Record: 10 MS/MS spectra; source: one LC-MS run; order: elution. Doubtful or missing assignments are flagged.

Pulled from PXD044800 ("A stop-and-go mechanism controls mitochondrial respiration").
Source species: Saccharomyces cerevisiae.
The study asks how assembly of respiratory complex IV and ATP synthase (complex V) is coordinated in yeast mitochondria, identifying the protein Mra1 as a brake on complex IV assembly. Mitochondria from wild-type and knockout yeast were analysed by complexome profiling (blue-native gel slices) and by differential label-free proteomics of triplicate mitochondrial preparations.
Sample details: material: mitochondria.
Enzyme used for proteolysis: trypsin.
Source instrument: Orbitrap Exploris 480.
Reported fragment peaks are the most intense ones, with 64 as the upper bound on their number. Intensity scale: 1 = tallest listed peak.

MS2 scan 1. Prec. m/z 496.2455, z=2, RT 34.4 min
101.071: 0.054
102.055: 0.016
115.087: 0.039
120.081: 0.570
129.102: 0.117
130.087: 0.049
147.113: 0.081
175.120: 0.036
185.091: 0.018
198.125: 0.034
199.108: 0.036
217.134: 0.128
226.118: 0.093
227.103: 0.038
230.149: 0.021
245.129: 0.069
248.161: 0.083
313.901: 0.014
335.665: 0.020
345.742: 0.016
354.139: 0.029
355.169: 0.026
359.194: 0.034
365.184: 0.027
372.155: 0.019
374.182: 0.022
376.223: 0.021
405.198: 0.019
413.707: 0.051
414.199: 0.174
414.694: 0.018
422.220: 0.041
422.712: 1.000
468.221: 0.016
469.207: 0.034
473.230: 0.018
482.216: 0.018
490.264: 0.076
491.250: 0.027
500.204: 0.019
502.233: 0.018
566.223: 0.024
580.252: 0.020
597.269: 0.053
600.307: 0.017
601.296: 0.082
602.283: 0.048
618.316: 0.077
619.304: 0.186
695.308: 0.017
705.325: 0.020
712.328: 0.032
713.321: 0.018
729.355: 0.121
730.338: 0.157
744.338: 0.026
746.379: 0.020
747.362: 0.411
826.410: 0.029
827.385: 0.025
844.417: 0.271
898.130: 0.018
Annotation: 147.11 [y1 +K]; 248.16 [y2 +T]; 376.22 [y3 +Q]; 490.26 [y4 +N]; 619.30 [y5 +Q(+0.98)]; 747.36 [y6 +Q]; 374.18 [y6^2+]; 844.42 [y7 +P]; 422.71 [y7^2+]; 245.13 [b2 +FP]; 502.23 [b4 +QQ(+0.98)]; 744.34 [b6 +NQ]; 129.10 [y1-H2O]; 130.09 [y1-NH3]; 230.15 [y2-H2O]; 359.19 [y3-NH3]; 473.23 [y4-NH3]; 601.30 [y5-H2O]; 602.28 [y5-NH3]; 729.36 [y6-H2O]; 730.34 [y6-NH3]; 365.18 [y6-H2O^2+]; 826.41 [y7-H2O]; 827.39 [y7-NH3]; 413.71 [y7-H2O^2+]; 414.20 [y7-NH3^2+]; 217.13 [a2]; 198.13 [internal-PQ-CO]; 226.12 [internal-PQ]; 372.16 [internal-QQ(+0.98)N]; 469.21 [internal-PQQ(+0.98)N]; 101.07 [imm Q]; 120.08 [imm F]
Best candidate: FPQQ(+0.98)NQTK (0.80); or FPQ(+0.98)QNQTK (0.10); or FPQQN(+0.98)QTK (0.05)
The doubt is over which residue is modified.

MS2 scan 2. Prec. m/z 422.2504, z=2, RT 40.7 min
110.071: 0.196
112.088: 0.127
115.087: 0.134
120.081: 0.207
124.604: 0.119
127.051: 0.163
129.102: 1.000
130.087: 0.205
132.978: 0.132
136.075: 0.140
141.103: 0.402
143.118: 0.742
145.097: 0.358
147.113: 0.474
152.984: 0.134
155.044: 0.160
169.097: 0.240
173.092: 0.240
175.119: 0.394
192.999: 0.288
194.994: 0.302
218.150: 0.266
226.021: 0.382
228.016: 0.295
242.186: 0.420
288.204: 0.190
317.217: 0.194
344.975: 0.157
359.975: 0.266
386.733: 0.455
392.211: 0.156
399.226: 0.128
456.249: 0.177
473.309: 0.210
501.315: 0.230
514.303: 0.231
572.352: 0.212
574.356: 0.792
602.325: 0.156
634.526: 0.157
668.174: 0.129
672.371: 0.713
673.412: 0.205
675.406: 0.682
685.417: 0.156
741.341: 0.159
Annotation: 147.11 [y1 +K]; 218.15 [y2 +A]; 317.22 [y3 +V]; 473.31 [y5 +GV]; 574.36 [y6 +T]; 675.41 [y7 +T]; 386.73 [y8^2+ +P]; 169.10 [b2 +AP]; 129.10 [y1-H2O]; 130.09 [y1-NH3]; 141.10 [a2]; 456.25 [internal-PTTGV]
Best candidate: APTTGVVAK (0.99)

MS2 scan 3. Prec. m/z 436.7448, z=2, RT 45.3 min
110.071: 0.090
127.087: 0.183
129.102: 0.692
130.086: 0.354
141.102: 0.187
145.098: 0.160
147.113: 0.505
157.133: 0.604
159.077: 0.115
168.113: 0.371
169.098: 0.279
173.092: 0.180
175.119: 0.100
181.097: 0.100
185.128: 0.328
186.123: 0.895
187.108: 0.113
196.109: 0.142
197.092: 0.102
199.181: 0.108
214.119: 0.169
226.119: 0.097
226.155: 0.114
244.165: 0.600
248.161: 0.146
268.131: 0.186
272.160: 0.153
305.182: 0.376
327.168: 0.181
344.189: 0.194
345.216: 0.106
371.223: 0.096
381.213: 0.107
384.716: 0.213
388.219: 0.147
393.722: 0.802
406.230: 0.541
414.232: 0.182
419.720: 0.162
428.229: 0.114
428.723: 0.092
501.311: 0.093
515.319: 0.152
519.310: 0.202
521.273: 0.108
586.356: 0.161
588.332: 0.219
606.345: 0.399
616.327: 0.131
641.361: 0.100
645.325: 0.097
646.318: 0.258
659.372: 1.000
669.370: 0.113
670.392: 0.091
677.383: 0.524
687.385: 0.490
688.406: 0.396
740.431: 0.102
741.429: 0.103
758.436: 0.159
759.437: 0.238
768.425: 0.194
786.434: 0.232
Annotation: 147.11 [y1 +K]; 248.16 [y2 +T]; 305.18 [y3 +G]; 406.23 [y4 +T]; 519.31 [y5 +L]; 588.33 [y6 +S(-18.01)]; 659.37 [y7 +A]; 758.44 [y8 +V]; 214.12 [b2 +NV]; 129.10 [y1-H2O]; 130.09 [y1-NH3]; 388.22 [y4-H2O]; 641.36 [y7-H2O]; 740.43 [y8-H2O]; 196.11 [b2-H2O]; 197.09 [b2-NH3]; 268.13 [b3-NH3]; 186.12 [a2]; 428.23 [parent-NH3^2+]; 272.16 [internal-LTG]
Best candidate: NVAS(-18.01)LTGTK (0.85)

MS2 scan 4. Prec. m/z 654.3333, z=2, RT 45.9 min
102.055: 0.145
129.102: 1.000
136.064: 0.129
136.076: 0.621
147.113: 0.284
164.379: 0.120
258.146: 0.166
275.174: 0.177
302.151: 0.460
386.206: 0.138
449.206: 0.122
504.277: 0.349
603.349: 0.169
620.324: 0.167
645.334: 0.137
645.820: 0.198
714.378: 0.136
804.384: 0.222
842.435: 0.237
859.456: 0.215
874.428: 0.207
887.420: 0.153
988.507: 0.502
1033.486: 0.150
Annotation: 147.11 [y1 +K]; 275.17 [y2 +Q]; 504.28 [y4 +TQ]; 603.35 [y5 +V]; 859.46 [y7 +QQ]; 988.51 [y8 +E]; 449.21 [b3 +(+27.99)-KYE]; 804.38 [b6 +QQV]; 1033.49 [b8 +TQ]; 258.15 [y2-NH3]; 386.21 [y3-NH3]; 714.38 [y6-NH3]; 842.44 [y7-NH3]; 302.15 [b2-H2O]; 887.42 [b7-H2O]; 129.10 [a1]; 645.33 [parent-H2O^2+]; 645.82 [parent-NH3^2+]; 102.06 [imm E]; 136.08 [imm Y]
Best candidate: (+27.99)-KYEQQVTQQK (0.80)

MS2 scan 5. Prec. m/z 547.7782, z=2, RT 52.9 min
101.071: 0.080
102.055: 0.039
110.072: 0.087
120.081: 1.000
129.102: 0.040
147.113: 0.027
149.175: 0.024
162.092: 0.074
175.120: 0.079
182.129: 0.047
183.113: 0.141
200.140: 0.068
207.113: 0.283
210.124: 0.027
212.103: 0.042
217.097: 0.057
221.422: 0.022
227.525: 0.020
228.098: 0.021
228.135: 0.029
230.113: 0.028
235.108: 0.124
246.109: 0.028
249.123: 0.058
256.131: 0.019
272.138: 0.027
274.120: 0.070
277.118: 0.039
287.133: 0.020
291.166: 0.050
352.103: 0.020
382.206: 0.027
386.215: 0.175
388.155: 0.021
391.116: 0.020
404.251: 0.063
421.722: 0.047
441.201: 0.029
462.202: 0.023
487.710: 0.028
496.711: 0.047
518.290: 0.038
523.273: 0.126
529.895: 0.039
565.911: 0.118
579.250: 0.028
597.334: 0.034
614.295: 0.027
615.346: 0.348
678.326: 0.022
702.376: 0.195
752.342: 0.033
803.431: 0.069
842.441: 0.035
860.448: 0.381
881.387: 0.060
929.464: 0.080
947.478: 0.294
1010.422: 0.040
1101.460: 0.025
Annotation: 147.11 [y1 +K]; 291.17 [y3 +GS]; 404.25 [y4 +L]; 518.29 [y5 +N]; 615.35 [y6 +P]; 702.38 [y7 +S]; 803.43 [y8 +T]; 860.45 [y9 +G]; 947.48 [y10 +S]; 235.11 [b2 +FS]; 129.10 [y1-H2O]; 597.33 [y6-H2O]; 842.44 [y9-H2O]; 421.72 [y9-H2O^2+]; 929.46 [y10-H2O]; 217.10 [b2-H2O]; 274.12 [b3-H2O]; 462.20 [b5-H2O]; 207.11 [a2]; 200.14 [internal-NL-CO]; 212.10 [internal-PN]; 228.10 [internal-SGT-H2O]; 228.14 [internal-NL]; 246.11 [internal-SGT]; 382.21 [internal-PNLG]; 120.08 [imm F]
Best candidate: FSGTSPNLGSK (0.99)

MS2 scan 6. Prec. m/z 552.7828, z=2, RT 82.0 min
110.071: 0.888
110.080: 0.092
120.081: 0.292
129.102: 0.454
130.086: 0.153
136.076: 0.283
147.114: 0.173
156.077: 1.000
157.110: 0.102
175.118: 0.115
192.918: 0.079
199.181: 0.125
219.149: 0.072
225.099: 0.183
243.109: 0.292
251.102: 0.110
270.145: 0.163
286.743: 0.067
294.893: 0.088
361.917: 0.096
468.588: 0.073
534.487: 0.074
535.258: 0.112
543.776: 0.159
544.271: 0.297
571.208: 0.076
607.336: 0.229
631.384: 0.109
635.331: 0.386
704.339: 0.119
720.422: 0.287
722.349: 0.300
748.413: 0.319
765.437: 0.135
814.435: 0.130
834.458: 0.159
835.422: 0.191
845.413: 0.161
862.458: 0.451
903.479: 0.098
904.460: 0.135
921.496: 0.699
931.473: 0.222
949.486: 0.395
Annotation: 156.08 [y1 +H]; 243.11 [y2 +S]; 704.34 [y6]; 635.33 [b5]; 748.41 [b6 +I]; 862.46 [b7 +N]; 949.49 [b8 +S]; 225.10 [y2-H2O]; 931.47 [b8-H2O]; 607.34 [a5]; 720.42 [a6]; 834.46 [a7]; 921.50 [a8]; 543.78 [parent-H2O^2+]; 544.27 [parent-NH3^2+]; 110.07 [imm H]; 120.08 [imm F]
Best candidate: RPFSFINSH (0.99)

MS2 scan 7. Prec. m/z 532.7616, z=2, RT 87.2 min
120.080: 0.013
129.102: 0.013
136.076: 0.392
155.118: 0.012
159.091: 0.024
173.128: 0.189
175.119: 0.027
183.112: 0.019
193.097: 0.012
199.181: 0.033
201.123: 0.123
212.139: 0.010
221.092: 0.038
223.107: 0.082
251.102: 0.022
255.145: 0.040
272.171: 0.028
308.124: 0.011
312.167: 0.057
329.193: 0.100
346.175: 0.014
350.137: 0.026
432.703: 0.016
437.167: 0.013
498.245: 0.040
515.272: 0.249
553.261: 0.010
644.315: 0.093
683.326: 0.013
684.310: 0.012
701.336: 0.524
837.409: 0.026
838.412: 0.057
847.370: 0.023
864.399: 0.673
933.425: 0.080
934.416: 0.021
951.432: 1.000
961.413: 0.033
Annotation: 175.12 [y1 +R]; 272.17 [y2 +P]; 329.19 [y3 +G]; 515.27 [y4 +W]; 644.32 [y5 +E]; 701.34 [y6 +G]; 864.40 [y7 +Y]; 432.70 [y7^2+]; 951.43 [y8 +S]; 201.12 [b2 +IS]; 255.15 [y2-NH3]; 312.17 [y3-NH3]; 498.25 [y4-NH3]; 683.33 [y6-H2O]; 684.31 [y6-NH3]; 847.37 [y7-NH3]; 933.43 [y8-H2O]; 183.11 [b2-H2O]; 346.18 [b3-H2O]; 173.13 [a2]; 193.10 [internal-YG-CO]; 221.09 [internal-YG]; 223.11 [internal-SY-CO]; 251.10 [internal-SY]; 308.12 [internal-SYG]; 350.14 [internal-YGE]; 437.17 [internal-SYGE]; 136.08 [imm Y]; 159.09 [imm W]
Best candidate: ISYGEWGPR (0.99)

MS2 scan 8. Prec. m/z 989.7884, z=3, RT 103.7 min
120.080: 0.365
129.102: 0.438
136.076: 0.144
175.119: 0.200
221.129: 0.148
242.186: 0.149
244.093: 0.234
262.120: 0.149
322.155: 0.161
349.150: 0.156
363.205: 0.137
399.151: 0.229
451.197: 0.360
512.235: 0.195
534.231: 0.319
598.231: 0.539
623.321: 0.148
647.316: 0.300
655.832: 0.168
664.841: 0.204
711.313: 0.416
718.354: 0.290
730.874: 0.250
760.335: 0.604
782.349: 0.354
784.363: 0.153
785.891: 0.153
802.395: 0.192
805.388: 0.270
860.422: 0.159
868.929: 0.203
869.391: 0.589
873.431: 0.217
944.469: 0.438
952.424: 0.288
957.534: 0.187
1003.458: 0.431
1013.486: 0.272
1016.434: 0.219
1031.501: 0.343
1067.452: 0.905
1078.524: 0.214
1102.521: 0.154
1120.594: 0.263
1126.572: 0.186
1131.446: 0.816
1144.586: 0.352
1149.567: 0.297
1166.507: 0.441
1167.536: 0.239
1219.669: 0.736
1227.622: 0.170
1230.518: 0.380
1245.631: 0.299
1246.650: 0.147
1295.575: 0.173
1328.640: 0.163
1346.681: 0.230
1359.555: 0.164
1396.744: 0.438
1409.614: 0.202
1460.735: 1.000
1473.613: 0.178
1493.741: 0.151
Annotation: 129.10 [y1-H2O]; 120.08 [imm F]; 136.08 [imm Y]
Best candidate: WELN(+0.98)DMNPQEVYQFNM(+15.99)YIAGFRGK (0.15); or WELNDMNPQEVYQFN(+0.98)M(+15.99)YIAGFRGK (0.15); or WELNDMN(+0.98)PQEVYQFNM(+15.99)YIAGFRGK (0.10); or WELNDMNPQEVYQFNM(+15.99)YIAGFRGK at M+1 (0.05)
A deamidated peptide is hard to tell from a heavier isotope of the unmodified one.

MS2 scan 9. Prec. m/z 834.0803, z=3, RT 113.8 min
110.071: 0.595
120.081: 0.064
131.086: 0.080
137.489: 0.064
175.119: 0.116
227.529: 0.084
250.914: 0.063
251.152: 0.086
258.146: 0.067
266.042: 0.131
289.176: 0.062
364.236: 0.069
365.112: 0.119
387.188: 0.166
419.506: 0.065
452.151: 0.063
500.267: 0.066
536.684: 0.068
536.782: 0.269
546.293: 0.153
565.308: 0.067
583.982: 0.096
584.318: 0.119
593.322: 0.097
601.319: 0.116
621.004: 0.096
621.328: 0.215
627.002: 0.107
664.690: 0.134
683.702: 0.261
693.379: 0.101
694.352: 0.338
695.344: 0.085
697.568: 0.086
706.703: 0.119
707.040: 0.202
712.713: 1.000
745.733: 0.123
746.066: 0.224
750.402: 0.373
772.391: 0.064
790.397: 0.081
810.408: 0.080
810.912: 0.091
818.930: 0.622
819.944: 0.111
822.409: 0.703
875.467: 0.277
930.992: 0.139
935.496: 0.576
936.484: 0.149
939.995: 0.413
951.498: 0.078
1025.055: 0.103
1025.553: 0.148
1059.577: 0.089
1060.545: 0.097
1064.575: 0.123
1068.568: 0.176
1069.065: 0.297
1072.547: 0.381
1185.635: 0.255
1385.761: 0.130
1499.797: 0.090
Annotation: 175.12 [y1 +R]; 694.35 [y5]; 822.41 [y6 +Q]; 935.50 [y7 +I]; 1072.55 [y8 +H]; 536.78 [y8^2+]; 1185.64 [y9 +L]; 593.32 [y9^2+]; 1385.76 [y11 +TV]; 693.38 [y11^2+]; 1499.80 [y12 +N]; 750.40 [y12^2+]; 818.93 [y13^2+ +H]; 875.47 [y14^2+ +I]; 940.00 [y15^2+ +E]; 1025.06 [y17^2+ +GI]; 1068.57 [y18^2+ +S]; 712.71 [y18^3+]; 745.73 [y19^3+ +V]; 266.04 [b2 +NC(+47.98)]; 365.11 [b3 +V]; 584.32 [y9-H2O^2+]; 930.99 [y15-H2O^2+]; 251.15 [internal-IH]; 258.15 [internal-SGI]; 364.24 [internal-LHI]; 387.19 [internal-SGIE]; 110.07 [imm H]; 746.07 [y19^3+ 13C]; 1025.55 [y17^2+ 13C]; 1069.07 [y18^2+ 13C]
Best candidate: NC(+47.98)VSGIEIHNTVLHIQYENIR (0.90)

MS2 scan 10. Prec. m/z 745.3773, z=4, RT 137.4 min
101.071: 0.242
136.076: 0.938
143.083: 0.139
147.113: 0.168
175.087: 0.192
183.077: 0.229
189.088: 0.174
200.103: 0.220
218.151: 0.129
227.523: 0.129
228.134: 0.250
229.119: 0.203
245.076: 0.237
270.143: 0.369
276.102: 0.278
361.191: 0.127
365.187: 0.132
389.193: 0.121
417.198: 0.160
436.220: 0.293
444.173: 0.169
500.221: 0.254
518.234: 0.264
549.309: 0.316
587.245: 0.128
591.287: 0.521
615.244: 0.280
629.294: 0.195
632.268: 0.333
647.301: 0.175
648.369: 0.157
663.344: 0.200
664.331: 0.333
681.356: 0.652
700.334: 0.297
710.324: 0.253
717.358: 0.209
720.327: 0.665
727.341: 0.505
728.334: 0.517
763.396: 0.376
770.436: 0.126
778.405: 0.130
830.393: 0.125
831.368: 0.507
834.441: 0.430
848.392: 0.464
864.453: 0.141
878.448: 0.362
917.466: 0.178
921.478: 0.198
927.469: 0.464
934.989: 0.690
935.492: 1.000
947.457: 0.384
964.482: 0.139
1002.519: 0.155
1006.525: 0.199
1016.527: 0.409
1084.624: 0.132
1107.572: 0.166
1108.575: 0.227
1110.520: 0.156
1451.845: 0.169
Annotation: 147.11 [y1 +K]; 218.15 [y2 +A]; 591.29 [y5 +GNW(+15.99)]; 720.33 [y6 +E]; 848.39 [y7 +Q]; 947.46 [y8 +V]; 1110.52 [y9 +Y]; 200.10 [b2 +AQ]; 444.17 [b4 +DE]; 878.45 [b15^2+]; 934.99 [b16^2+ +L]; 1016.53 [b17^2+ +Y]; 831.37 [y7-NH3]; 183.08 [b2-NH3]; 101.07 [imm Q]; 136.08 [imm Y]; 935.49 [b16^2+ 13C]
Best candidate: AQDELDIDKDFRIPVLYVQEGNW(+15.99)AK (0.40)